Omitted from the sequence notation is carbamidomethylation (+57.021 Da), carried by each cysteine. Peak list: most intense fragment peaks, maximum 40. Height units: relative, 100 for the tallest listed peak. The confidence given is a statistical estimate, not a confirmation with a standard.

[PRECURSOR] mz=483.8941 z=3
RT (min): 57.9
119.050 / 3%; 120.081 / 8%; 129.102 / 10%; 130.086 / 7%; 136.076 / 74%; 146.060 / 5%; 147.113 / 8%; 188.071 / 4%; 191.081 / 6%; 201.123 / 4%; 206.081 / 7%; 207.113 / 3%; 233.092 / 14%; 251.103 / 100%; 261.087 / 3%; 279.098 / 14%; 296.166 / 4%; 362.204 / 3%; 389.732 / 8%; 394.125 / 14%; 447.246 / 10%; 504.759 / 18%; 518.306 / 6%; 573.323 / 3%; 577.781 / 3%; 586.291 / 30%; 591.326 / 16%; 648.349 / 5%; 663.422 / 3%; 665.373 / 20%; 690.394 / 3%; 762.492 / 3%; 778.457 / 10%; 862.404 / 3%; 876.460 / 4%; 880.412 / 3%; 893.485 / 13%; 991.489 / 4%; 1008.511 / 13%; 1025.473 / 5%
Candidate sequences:
  DYYDDLFRSQK | 99%
Modifications: none | Formula: C65H92N16O22 | Precursor mass error: +2.2 ppm | Backbone bonds with an ion: 8 of 10 | Taxon: Homo sapiens | Precursor neutral mass: 1448.660 Da | Residues whose order the peaks leave open: D1-Y2, S9-Q10
Fragment matches: 120.08: F immonium; 129.10: y1-18; 130.09: y1-17; 136.08: Y immonium; 147.11: y1; 251.10: a2; 261.09: b2-18; 279.10: b2; 362.20: y3; 389.73: y6^2+; 394.13: int YDD; 447.25: y7^2+; 504.76: y8^2+; 518.31: y4; 577.78: y9-17^2+; 586.29: y9^2+; 648.35: y5-17; 665.37: y5; 778.46: y6; 876.46: y7-17; 893.49: y7; 991.49: y8-17; 1008.51: y8

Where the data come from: Origin (species): Homo sapiens. The sample: strain: U2OS; treatment: untreated; time: 0 h; extract: His10-SUMO-2 conjugate purification (denaturing). Digestion protease: trypsin. Fragmentation method: HCD.